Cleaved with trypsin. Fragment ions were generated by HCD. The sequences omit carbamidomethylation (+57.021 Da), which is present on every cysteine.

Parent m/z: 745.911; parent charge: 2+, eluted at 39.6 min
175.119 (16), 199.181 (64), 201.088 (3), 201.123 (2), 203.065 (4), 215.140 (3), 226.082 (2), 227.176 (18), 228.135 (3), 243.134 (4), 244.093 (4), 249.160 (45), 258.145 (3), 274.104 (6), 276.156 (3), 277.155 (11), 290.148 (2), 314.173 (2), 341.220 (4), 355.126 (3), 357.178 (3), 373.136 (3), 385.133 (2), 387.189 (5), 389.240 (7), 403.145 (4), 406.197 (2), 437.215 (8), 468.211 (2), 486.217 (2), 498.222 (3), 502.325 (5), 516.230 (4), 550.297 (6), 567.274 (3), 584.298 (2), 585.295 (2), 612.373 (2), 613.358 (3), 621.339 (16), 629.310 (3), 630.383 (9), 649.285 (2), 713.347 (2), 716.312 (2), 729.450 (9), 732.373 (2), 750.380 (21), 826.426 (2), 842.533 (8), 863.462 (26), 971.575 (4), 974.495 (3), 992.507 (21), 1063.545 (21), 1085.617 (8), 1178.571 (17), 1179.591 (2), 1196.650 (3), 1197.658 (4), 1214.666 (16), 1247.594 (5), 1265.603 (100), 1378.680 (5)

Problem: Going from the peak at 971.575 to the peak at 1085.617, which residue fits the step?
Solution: The gap is 114.042, which matches asparagine (N), residue mass 114.043.

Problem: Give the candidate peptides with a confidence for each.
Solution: YIENELVQILEK
Confidence in the match: confident, 99%

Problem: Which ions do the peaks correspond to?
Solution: y2 +EK (276.156); y3 +L (389.240); y4 +I (502.325); y5 +Q (630.383); y6 +V (729.450); y7 +L (842.533); y8 +E (971.575); y9 +N (1085.617); y10 +E (1214.666); b2 +YI (277.155); b3 +E (406.197); b5 +NE (649.285); y2-H2O (258.145); y5-H2O (612.373); y5-NH3 (613.358); y10-H2O (1196.650); b10-H2O (1197.658); a2 (249.160); internal LVQ (341.220); internal ENE-H2O (355.126); internal IEN (357.178); internal ENE (373.136); internal IENE (486.217)

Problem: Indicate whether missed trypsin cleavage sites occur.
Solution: Zero.

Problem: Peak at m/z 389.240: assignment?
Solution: The ion y3 accounts for m/z 389.240: the last 3 residues (LEK), charge 1+.

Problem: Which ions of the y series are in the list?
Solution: y2, y3, y4, y5, y6, y7, y8, y9 and y10.

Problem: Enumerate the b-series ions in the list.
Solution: b2, b3 and b5.